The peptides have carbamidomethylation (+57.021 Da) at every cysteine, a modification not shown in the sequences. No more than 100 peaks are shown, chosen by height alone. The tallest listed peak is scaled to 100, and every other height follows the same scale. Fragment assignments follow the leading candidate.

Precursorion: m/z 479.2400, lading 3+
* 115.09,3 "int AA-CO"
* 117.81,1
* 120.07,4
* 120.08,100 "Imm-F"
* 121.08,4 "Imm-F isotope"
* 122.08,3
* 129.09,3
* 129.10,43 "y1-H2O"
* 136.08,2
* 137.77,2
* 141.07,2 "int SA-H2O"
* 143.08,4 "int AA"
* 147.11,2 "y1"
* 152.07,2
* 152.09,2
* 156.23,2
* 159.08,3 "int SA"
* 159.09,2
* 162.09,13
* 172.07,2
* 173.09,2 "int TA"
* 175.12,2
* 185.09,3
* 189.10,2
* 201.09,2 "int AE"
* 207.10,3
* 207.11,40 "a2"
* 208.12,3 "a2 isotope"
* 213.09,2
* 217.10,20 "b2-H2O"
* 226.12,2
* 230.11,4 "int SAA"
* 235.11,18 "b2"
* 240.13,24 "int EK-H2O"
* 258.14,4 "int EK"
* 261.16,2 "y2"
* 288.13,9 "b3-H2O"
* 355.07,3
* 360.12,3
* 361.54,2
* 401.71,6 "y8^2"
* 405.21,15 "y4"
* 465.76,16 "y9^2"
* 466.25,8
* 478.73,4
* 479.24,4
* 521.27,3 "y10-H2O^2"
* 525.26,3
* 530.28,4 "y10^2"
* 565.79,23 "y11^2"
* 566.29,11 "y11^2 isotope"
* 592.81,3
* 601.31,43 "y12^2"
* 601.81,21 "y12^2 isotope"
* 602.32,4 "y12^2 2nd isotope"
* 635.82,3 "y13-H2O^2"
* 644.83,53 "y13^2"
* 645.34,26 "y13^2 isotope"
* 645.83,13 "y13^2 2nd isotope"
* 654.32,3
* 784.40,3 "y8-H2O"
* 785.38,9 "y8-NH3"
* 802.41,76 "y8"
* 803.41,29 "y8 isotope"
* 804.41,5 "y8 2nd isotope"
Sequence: FSAAEKPTAQGSNK
Assignment confidence: 0.90
Alternatives: nothing close
PTMs: none
Error: -8.4 ppm
Share of listed intensity explained: 88%
Backbone bonds with an ion: 9 of 13
Residues whose order the peaks leave open: P7-Q10, G11-S12

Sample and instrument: The sample material stems from Homo sapiens. The technique used to fragment the peptides was HCD.